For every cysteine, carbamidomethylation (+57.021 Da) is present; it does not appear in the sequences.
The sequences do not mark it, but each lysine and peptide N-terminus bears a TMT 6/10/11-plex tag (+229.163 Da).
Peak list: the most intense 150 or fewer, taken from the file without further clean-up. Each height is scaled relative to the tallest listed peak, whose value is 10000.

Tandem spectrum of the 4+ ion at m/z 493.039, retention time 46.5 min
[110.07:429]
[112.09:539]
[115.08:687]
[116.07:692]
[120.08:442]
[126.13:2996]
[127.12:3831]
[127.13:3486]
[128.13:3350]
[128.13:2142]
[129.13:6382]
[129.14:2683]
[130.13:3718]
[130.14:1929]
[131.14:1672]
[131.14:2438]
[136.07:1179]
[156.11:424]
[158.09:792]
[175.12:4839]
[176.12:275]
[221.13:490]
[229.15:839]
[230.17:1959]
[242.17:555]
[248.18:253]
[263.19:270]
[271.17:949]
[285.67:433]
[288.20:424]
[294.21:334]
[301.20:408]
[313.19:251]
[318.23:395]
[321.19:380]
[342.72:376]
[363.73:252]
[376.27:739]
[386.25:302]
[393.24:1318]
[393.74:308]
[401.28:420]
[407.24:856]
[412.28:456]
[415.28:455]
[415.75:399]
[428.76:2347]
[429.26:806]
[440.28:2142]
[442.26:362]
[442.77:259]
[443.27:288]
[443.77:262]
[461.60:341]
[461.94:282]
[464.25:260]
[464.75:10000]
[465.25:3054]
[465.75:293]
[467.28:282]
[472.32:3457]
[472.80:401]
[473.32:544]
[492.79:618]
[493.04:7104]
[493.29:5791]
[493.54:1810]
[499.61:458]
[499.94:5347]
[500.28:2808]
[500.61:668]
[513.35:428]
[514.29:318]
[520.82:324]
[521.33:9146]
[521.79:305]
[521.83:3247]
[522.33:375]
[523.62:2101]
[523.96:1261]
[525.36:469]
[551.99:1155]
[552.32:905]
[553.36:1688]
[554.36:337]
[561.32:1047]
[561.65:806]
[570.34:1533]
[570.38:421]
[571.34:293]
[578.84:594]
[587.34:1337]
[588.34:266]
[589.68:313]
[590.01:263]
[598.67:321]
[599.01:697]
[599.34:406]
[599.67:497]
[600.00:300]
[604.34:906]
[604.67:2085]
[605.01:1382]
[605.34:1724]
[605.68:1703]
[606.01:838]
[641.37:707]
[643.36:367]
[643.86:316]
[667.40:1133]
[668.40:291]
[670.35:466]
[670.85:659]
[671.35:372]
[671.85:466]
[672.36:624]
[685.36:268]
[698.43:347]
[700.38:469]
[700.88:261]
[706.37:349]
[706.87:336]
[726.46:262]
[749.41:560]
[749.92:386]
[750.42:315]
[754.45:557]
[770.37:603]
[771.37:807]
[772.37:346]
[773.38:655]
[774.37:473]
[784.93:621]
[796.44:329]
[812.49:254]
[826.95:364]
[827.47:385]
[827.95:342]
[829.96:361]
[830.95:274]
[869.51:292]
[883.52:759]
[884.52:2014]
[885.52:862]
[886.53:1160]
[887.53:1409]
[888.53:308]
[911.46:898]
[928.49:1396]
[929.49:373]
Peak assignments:
112.09	imm R-NH3
126.13	reporter ion
127.12	reporter ion
127.13	reporter ion
128.13	reporter ion
128.13	reporter ion
129.13	reporter ion
129.14	reporter ion
130.13	reporter ion
130.14	reporter ion
131.14	reporter ion
131.14	reporter ion
158.09	y1-NH3
175.12	y1
176.12	y1+i
229.15	b2²⁺
230.17	tag ion
271.17	y2-NH3
288.20	y2
301.20	b1
342.72	b4²⁺
401.28	y3
407.24	b5²⁺
440.28	b2-NH3
461.60	b8³⁺
461.94	b8³⁺+i
464.75	b6²⁺
465.25	b6²⁺+i
465.75	b6²⁺+2i
472.32	y4
472.80	y6²⁺
473.32	y4+i
493.04	precursor⁴⁺
493.29	precursor⁴⁺+i
493.54	precursor⁴⁺+2i
499.94	b9³⁺
500.28	b9³⁺+i
500.61	b9³⁺+2i
521.33	y7²⁺
521.83	y7²⁺+i
522.33	y7²⁺+2i
523.62	b10³⁺
523.96	b10³⁺+i
553.36	b3-NH3
554.36	b3-NH3+i
561.32	b11³⁺
561.65	b11³⁺+i
570.34	internal-DPK
571.34	internal-DPK+i
578.84	y8²⁺
587.34	y5
588.34	y5+i
641.37	internal-PKDA
643.36	y9²⁺
643.86	y9²⁺+i
667.40	b4-NH3
668.40	b4-NH3+i
685.36	internal-DPKD
700.38	y10²⁺
700.88	y10²⁺+i
749.41	b9²⁺
749.92	b9²⁺+i
750.42	b9²⁺+2i
754.45	internal-PKDAL
784.93	b10²⁺
796.44	b5-NH3
911.46	b6-NH3
928.49	b6
929.49	b6+i
Peptide call: ARINEDPKDALLR
Assignment confidence: 0.99
Also possible: none in contention
Mods: only the fixed ones | Molecular formula: C80[13C]8H151N23[15N]2O25 | Intensity explained: 72% | Protein match: Kinesin-like protein KIF3A (Kif3a, P28741) | Residues: 349-361 | Species: Mus musculus | Precursor neutral mass: 1968.127 Da

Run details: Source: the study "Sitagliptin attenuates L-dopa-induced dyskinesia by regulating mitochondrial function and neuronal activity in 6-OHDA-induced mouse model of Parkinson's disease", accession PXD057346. Biological source: Mus musculus. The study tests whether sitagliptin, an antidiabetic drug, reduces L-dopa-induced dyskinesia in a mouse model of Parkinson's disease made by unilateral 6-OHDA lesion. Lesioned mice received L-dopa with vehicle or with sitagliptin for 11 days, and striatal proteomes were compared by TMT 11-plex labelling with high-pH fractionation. Sample conditions: run type: fraction series; material: striatum; mixed conditions: vehicle + L-dopa and sitagliptin + L-dopa; fraction: fraction 01. Peptides were generated by digestion with trypsin. Instrument: Orbitrap Exploris 240; fragmentation: HCD.